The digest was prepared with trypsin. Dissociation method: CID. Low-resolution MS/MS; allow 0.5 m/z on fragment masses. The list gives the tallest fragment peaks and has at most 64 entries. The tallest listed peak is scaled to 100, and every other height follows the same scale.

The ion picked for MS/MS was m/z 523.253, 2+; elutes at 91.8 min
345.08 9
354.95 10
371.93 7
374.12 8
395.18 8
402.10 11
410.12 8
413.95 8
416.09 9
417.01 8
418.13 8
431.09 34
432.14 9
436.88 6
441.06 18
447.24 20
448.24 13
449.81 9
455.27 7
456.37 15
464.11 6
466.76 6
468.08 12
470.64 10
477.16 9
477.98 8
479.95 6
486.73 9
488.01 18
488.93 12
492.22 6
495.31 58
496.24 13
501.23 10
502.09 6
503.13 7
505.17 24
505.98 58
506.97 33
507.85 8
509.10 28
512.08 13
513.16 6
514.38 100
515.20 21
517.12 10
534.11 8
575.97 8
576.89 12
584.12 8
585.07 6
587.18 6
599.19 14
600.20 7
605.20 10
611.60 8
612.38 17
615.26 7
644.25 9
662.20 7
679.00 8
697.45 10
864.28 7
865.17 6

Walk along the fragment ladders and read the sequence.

The precursor has m/z 523.253 and charge 2+, which gives a neutral mass of 1044.491 Da.

y series | from C-terminus | start H2O + H+ (19.018):
y 441.06: +422.04 = an unresolved gap
y 512.08: +71.02 = A
y 599.19: +87.11 = S
Subtracting the last y ion from MH+: 446.31 = an unresolved gap

b ladder as read from the N-terminus, with a proton (1.007) as the base:
b 447.24: +446.23 = an unresolved gap
b 534.11: +86.87 = S
b 605.20: +71.09 = A
b 662.20: +57.00 = G
b 864.28: +202.08 = perhaps A + M, or D + S, or T + T (order unknown)
End of the b ladder to MH+ - H2O: 163.21 = Y

Putting the steps together: [446.23]SAG[202.08]Y. This is not a full sequence.

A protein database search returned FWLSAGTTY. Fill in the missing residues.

The gap of 446.23 is FWL, calculated 446.232.
The gap of 202.08 is TT, calculated 202.095.
Total: 1044.492 Da calculated, 1044.491 Da from the precursor.

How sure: very high
Matched peaks: y4 (441.06), b3 (447.24), y5 (512.08), y5 isotope (513.16), p-H2O 2+ (514.38), b4 (534.11), b5-H2O (587.18), y6 (599.19), y6 isotope (600.20), b5 (605.20), b6-H2O (644.25), b6 (662.20), b8 (864.28)